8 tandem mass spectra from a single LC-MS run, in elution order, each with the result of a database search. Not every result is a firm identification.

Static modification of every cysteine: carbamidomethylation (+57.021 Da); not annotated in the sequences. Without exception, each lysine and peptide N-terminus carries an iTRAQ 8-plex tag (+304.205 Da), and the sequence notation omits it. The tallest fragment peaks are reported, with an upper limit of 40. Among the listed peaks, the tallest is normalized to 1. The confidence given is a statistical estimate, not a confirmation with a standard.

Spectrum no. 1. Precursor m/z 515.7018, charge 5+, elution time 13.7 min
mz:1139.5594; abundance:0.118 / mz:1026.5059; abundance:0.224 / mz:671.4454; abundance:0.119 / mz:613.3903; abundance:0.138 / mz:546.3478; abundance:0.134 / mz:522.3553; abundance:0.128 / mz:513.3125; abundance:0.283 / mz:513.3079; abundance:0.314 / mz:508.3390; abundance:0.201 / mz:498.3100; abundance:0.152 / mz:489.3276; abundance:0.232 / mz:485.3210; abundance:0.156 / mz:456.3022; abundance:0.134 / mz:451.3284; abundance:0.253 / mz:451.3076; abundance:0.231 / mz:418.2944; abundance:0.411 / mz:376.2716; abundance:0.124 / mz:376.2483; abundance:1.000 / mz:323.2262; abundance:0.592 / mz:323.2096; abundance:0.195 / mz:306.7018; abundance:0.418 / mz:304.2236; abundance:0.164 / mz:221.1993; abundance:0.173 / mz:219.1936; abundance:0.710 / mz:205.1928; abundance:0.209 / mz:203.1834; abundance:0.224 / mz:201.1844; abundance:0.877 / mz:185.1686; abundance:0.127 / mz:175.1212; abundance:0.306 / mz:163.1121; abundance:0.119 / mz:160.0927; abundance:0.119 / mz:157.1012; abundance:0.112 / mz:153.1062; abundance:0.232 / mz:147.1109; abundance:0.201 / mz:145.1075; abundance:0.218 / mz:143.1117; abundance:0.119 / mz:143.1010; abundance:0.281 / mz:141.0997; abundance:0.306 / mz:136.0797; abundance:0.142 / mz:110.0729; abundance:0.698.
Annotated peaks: {"110.0729": "imm(H)", "175.1212": "y1", "306.7018": "y5 2+", "376.2483": "b1", "485.3210": "a2", "498.3100": "y4-NH3", "513.3079": "b2"}
Putative peptide: AHVIVIGATNRPNSIDPALRR (confidence 60%)
Precursor neutral mass: 2573.473 Da

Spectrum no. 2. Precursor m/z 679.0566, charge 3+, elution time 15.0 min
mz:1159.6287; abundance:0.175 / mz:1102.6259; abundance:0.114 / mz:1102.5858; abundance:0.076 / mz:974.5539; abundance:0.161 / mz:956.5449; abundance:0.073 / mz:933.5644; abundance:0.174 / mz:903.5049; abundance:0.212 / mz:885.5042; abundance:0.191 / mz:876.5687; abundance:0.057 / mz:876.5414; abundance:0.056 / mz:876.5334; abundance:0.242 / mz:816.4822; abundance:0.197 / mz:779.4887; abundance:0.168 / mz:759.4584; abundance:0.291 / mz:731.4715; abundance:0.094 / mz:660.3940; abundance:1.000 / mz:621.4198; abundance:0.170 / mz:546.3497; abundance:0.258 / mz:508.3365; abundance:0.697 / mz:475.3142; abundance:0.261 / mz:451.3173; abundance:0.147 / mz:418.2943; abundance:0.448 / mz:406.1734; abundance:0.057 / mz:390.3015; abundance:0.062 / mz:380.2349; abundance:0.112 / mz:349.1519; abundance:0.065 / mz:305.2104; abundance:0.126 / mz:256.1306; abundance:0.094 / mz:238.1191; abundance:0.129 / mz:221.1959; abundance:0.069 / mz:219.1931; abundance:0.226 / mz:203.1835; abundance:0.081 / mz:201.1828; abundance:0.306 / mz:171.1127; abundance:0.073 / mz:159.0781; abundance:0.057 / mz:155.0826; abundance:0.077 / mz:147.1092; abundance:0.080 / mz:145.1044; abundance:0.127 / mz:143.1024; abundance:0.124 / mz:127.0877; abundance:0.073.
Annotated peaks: {"171.1127": "int GL", "305.2104": "cleaved tag", "390.3015": "a1", "418.2943": "b1", "451.3173": "y1", "475.3142": "b2", "508.3365": "y2", "546.3497": "b3", "621.4198": "y3", "660.3940": "b4", "731.4715": "a5", "759.4584": "b5", "779.4887": "y5", "816.4822": "b6", "876.5414": "y6", "885.5042": "b7-H2O", "903.5049": "b7", "933.5644": "y7", "956.5449": "b8-H2O", "974.5539": "b8", "1159.6287": "b10"}
Putative peptide: LGANVGSAQGPTGLGK (confidence 99%)
Calculated monoisotopic mass: 2034.1683 Da
Precursor neutral mass: 2034.148 Da

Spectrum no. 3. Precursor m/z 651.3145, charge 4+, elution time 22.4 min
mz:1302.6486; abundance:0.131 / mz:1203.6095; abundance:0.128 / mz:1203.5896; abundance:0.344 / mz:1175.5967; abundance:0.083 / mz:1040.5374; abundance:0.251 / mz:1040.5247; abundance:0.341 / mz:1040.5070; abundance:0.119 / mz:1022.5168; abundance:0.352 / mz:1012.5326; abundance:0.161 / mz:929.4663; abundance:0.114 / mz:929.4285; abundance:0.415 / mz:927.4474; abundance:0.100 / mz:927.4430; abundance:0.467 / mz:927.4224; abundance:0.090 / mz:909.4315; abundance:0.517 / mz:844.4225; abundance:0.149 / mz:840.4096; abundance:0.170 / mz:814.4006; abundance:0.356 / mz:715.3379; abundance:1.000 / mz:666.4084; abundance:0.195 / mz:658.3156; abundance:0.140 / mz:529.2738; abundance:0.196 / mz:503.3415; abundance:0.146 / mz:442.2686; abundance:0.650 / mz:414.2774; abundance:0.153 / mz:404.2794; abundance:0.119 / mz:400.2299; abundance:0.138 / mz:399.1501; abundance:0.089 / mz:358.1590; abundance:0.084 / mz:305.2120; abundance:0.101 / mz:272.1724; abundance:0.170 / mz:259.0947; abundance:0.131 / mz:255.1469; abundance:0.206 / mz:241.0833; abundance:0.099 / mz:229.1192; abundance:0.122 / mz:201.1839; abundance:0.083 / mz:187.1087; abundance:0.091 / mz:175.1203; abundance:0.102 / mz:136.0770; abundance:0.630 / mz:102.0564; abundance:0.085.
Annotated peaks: {"102.0564": "imm(E)", "136.0770": "imm(Y)", "175.1203": "y1", "229.1192": "int VE", "241.0833": "int EE-H2O", "255.1469": "y2-NH3", "259.0947": "int EE", "272.1724": "y2", "305.2120": "cleaved tag", "358.1590": "int VEE", "399.1501": "int PDAD", "400.2299": "y3", "414.2774": "a1", "442.2686": "b1", "529.2738": "y4", "658.3156": "y5", "715.3379": "y6", "814.4006": "y7", "840.4096": "b5", "909.4315": "b6-H2O", "927.4474": "b6", "929.4285": "y8", "1012.5326": "a7", "1022.5168": "b7-H2O", "1040.5374": "b7", "1175.5967": "a8", "1203.5896": "b8", "1302.6486": "b9"}
Putative peptide: HPDADSLYVEEIDVGEEQPR (confidence 99%)
Calculated monoisotopic mass: 2601.2501 Da
Precursor neutral mass: 2601.229 Da

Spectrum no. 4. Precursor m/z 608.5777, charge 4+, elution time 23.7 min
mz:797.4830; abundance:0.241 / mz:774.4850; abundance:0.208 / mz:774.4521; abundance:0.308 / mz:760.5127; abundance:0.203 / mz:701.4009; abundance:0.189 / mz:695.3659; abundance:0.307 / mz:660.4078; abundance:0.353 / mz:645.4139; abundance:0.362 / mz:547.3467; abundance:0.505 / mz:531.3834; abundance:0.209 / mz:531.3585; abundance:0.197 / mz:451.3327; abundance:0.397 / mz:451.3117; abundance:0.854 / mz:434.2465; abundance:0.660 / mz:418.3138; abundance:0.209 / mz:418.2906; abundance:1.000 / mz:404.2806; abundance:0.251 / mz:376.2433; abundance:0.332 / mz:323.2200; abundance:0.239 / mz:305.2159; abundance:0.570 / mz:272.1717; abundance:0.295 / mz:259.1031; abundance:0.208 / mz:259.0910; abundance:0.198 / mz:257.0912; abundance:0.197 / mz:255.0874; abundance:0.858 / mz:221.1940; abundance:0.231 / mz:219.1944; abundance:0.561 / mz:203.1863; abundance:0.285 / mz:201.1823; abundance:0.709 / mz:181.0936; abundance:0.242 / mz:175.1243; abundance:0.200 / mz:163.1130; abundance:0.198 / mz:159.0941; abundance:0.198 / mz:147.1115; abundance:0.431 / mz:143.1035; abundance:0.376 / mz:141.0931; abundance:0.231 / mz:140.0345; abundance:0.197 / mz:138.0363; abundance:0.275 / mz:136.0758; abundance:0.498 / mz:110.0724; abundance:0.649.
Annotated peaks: {"136.0758": "imm(Y)", "418.2906": "b1", "451.3117": "y1", "547.3467": "y2-H2O", "645.4139": "b3", "774.4521": "b4"}
Putative peptide: IINEPTAAALSYGM(ox)NNK (confidence 90%)
Calculated monoisotopic mass: 2430.3038 Da
Precursor neutral mass: 2430.282 Da

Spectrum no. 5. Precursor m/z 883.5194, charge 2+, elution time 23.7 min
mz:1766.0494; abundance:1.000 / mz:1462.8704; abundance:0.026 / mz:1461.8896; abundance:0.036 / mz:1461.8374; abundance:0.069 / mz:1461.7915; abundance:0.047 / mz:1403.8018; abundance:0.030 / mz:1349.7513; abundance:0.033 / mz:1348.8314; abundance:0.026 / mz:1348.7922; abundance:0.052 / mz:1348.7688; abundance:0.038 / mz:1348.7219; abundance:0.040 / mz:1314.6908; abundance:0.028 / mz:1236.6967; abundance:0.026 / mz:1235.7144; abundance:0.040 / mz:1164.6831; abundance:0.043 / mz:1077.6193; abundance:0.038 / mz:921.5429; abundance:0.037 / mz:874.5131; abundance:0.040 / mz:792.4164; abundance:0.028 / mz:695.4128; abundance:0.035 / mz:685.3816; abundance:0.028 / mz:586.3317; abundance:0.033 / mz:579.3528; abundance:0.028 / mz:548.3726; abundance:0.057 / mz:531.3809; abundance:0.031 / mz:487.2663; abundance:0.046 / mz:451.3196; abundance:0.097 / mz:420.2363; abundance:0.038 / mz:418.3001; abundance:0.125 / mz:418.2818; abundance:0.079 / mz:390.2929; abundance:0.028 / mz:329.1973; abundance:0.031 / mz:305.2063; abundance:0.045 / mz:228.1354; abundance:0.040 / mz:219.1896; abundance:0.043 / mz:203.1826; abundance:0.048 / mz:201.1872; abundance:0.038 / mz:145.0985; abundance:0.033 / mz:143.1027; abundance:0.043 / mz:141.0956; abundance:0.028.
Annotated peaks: {"329.1973": "y3", "418.3001": "b1", "487.2663": "y5", "531.3809": "b2", "586.3317": "y6", "874.5131": "prec-H2O 2+", "921.5429": "y9", "1077.6193": "y11", "1235.7144": "y13", "1348.7688": "y14"}
Putative peptide: ILASGVHVVVGTPGR (confidence 99%)
Calculated monoisotopic mass: 1765.0517 Da
Precursor neutral mass: 1765.024 Da

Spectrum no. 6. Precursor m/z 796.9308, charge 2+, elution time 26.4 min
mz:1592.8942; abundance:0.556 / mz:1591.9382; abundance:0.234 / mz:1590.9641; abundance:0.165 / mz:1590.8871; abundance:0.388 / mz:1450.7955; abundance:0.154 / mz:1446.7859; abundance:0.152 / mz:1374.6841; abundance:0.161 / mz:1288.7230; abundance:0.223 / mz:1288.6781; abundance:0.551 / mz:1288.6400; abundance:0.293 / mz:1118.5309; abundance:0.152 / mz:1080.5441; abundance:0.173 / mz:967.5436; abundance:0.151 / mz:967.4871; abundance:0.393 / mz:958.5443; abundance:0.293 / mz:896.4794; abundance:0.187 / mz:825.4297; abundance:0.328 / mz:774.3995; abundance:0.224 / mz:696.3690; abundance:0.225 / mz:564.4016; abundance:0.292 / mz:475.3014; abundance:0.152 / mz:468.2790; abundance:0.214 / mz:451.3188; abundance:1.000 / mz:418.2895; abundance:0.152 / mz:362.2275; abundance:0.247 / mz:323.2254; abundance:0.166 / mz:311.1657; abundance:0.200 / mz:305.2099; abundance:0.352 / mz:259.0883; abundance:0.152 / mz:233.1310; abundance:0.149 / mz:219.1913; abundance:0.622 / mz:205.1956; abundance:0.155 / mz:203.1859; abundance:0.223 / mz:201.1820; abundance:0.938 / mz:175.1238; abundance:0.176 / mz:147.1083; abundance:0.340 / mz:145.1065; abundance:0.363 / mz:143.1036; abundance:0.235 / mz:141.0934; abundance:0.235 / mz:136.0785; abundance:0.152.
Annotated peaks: {"305.2099": "cleaved tag", "362.2275": "b1", "774.3995": "y7", "958.5443": "y9", "1288.6400": "b10-NH3"}
Putative peptide: GLCAIAQAESLR (confidence 90%)
Calculated monoisotopic mass: 1591.8659 Da
Precursor neutral mass: 1591.847 Da

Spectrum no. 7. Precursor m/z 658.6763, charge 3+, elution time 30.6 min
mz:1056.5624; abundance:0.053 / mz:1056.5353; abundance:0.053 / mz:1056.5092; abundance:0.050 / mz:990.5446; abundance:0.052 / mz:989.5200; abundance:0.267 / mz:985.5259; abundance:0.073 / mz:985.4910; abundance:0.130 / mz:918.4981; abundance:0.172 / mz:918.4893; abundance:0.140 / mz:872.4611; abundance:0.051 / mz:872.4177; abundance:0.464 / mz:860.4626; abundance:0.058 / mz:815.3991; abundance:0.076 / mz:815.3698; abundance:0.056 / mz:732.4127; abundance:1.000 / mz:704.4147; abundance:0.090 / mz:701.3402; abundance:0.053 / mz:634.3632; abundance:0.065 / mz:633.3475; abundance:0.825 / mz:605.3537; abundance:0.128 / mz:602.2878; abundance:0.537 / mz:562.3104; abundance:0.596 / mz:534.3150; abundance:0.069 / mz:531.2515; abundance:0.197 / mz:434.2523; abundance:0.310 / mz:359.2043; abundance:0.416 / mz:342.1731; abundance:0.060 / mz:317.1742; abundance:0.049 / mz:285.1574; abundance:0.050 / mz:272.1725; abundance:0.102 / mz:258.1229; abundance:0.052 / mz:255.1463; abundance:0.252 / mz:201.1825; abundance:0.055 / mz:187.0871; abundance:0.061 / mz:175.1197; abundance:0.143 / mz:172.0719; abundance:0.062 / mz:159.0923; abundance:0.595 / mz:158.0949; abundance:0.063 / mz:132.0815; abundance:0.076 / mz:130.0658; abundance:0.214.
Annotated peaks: {"158.0949": "y1-NH3", "159.0923": "imm(W)", "172.0719": "int GN", "175.1197": "y1", "255.1463": "y2-NH3", "258.1229": "int WA", "272.1725": "y2", "342.1731": "y3-NH3", "359.2043": "y3", "434.2523": "b1", "531.2515": "y5", "534.3150": "a2", "562.3104": "b2", "602.2878": "y6", "605.3537": "a3", "633.3475": "b3", "732.4127": "b4", "815.3991": "y8", "872.4177": "y9", "918.4981": "b5", "985.4910": "y10", "989.5200": "b6", "1056.5353": "y11"}
Putative peptide: EQAVWALGNVAGDSPR (confidence 99%)
Calculated monoisotopic mass: 1973.0273 Da
Precursor neutral mass: 1973.007 Da

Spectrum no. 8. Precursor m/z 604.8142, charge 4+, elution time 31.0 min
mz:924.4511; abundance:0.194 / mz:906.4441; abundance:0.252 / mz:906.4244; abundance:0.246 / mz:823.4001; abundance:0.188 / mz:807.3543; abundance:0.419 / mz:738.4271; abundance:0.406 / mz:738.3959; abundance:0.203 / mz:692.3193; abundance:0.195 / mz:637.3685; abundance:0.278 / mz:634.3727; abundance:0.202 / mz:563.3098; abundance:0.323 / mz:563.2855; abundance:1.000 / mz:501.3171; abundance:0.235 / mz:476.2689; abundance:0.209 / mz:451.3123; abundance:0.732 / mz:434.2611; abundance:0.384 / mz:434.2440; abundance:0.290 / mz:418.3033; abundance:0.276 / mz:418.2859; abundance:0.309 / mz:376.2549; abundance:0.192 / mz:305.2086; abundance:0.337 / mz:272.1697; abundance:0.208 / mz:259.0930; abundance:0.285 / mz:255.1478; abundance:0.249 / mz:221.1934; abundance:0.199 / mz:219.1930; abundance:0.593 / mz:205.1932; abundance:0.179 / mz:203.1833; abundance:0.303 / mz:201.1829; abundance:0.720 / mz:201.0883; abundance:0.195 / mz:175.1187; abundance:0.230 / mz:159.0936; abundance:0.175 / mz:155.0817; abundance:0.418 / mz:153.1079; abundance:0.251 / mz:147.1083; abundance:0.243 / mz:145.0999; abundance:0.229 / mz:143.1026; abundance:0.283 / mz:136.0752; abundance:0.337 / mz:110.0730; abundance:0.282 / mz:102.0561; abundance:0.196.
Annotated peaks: {"102.0561": "imm(E)", "175.1187": "y1", "255.1478": "y2-NH3", "272.1697": "y2", "305.2086": "cleaved tag", "418.3033": "b1", "476.2689": "y4", "807.3543": "y7", "906.4244": "y8"}
Putative peptide: LTQPGAPGLSGNLVDSEGFPR (confidence 90%)
Calculated monoisotopic mass: 2415.2701 Da
Protein's organism: Arachis hypogaea
Precursor neutral mass: 2415.228 Da

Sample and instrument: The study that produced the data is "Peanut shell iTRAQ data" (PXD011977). Species of origin: Arachis hypogaea. The sample: run type: fraction series; material: shell; extract: high-pH reversed-phase peptide fraction; itraq channels: mixed treatment conditions. Proteins were subjected to digestion with trypsin. Run on TripleTOF 5600.